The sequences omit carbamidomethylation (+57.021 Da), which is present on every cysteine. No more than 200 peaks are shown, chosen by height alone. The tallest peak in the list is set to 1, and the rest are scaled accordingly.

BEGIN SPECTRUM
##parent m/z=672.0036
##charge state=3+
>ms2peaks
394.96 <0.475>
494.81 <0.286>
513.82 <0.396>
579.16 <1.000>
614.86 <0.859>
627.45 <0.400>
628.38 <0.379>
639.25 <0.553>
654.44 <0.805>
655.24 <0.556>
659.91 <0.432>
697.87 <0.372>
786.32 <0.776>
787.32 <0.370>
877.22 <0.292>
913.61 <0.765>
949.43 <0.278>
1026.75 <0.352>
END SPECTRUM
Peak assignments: 639.25 y5 | 786.32 y6 +F | 494.81 y8²⁺ +MA | 913.61 b9 | 1026.75 b10 +I | 513.82 b10²⁺ | 614.86 b12²⁺ +MA | 949.43 y17-H2O²⁺ or y17-NH3²⁺ | 787.32 y6+i
Sequences that fit:
* VAINDIAESIMAFNTNYK - 0.90
Matched intensity: 50%
Order taken from the database: V1-S9, M11-A12, N14-K18

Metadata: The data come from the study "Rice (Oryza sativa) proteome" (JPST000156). Organism of origin: Oryza sativa. Conditions of this sample: material: undifferentiated cultured cells; extract: tryptic digest. The digest was prepared with trypsin. The spectra were recorded on LTQ Orbitrap. Expect fragment mass errors of up to 0.5 m/z.